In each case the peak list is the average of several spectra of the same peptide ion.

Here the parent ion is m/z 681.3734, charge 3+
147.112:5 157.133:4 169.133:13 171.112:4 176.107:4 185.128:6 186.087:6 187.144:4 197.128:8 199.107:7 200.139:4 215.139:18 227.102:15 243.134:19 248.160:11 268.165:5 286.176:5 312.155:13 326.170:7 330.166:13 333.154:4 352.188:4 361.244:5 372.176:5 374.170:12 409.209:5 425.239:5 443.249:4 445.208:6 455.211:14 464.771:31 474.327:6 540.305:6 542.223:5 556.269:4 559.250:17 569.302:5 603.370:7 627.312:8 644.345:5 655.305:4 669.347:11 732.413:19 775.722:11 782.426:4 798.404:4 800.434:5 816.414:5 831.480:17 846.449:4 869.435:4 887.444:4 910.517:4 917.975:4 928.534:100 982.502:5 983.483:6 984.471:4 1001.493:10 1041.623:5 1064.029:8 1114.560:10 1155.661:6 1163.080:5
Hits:
- LESLPEFANLPVEELITK [99%]
Modified residues: none | Monoisotopic mass: 2041.0983 Da | Explained intensity: 78% | Source protein: Superoxide dismutase [Mn] (sodA, P00448) | Species: Escherichia coli
Fragment annotation:
147.11: y1
169.13: internal-PV-CO
186.09: internal-AN
197.13: internal-PV
199.11: internal-PE-CO
215.14: a2
227.10: internal-PE
243.13: b2
248.16: y2
312.16: b3-H2O
326.17: internal-PVE
330.17: b3
333.15: internal-FAN
361.24: y3
372.18: internal-EEL
374.17: internal-PEF
425.24: b4-H2O
443.25: b4
445.21: internal-PEFA
455.21: internal-PVEE
464.77: y8++
474.33: y4
540.31: b5
559.25: internal-PEFAN
603.37: y5
669.35: b6
732.41: y6
798.40: b7-H2O
800.43: y14++
816.41: b7
831.48: y7
869.44: b8-H2O
887.44: b8
910.52: y8-H2O
928.53: y8
983.48: b9-H2O
984.47: b9-NH3
1001.49: b9
1041.62: y9
1155.66: y10

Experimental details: The sample was obtained from Escherichia coli. These are HCD spectra.